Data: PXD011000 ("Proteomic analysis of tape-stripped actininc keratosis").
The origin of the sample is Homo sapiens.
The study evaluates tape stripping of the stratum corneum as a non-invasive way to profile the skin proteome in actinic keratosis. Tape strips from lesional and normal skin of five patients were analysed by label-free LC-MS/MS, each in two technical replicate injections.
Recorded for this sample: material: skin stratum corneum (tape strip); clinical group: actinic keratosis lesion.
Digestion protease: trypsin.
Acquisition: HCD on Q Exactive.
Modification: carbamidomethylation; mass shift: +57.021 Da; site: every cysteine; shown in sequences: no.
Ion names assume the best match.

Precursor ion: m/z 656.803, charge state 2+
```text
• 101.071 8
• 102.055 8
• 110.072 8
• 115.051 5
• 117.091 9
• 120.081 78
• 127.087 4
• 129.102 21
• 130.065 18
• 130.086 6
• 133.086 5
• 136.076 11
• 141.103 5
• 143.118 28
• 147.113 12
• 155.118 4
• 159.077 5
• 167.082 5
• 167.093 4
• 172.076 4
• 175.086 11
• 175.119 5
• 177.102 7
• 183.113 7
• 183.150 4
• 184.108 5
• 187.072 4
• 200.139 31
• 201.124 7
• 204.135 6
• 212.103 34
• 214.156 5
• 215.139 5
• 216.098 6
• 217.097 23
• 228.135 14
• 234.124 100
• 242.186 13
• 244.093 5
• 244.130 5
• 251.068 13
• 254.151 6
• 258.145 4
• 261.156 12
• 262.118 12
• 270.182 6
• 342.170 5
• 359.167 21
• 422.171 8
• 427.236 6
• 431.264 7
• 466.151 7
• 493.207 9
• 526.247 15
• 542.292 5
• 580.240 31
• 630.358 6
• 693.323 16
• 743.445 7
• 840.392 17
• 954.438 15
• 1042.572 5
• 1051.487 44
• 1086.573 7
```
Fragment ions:
120.081	imm. F
129.102	y1-H2O
130.086	y1-NH3
147.113	y1
159.077	int. SA
183.113	int. LS-H2O
184.108	int. PN-CO
201.124	int. LS
212.103	int. PN
234.124	a2
244.130	y2-H2O
262.118	b2
359.167	b3
422.171	y3
493.207	y4
526.247	y9++
580.240	y5
693.323	y6
840.392	y7
954.438	y8
Proposed peptides:
  NFPNFLSACDK: confident, 99%
Modifications: only the fixed ones
Elemental formula: C58H85N15O18S
Calculated monoisotopic mass: 1311.5918 Da
Share of listed intensity explained: 51%
Cleavages seen: 8 of 10
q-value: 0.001
Residues whose order the peaks leave open: N1-F2, C9-D10